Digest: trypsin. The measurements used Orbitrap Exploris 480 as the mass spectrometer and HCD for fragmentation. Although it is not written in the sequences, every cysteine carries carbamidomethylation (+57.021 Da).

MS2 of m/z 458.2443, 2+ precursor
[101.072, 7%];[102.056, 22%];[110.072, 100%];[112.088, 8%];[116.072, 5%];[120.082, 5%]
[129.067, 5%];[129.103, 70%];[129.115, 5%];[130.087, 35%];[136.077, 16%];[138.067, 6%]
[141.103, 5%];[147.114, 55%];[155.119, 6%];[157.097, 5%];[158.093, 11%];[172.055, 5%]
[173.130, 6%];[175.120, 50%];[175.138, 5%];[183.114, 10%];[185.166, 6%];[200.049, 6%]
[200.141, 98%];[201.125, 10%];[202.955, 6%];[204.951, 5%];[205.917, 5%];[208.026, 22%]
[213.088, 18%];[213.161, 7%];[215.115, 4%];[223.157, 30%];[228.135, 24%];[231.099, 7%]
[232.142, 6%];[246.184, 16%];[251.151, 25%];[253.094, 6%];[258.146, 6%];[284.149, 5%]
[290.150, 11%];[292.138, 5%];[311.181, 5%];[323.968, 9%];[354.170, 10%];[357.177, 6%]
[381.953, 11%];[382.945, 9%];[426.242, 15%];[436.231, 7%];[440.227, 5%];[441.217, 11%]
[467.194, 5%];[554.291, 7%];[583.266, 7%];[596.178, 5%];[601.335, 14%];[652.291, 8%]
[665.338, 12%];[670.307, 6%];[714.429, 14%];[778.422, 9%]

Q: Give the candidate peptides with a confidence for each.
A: HLNAM[Oxidation]SVK
Estimated confidence: 99%

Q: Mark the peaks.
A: imm(H) 110.072 | y1-H2O 129.103 | y1-NH3 130.087 | y1 147.114 | a2 223.157 | y2 246.184 | b2 251.151 | b5²⁺ 292.138 | p-CH4SO²⁺ 426.242 | b4 436.231 | b5 583.266 | y6-CH4SO 601.335 | b6-H2O 652.291 | y6 665.338 | b6 670.307 | y7 778.422

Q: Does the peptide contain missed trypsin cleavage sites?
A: No.

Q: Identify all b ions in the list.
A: b2, b4, b5 and b6.

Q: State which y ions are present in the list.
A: y1, y2, y6 and y7.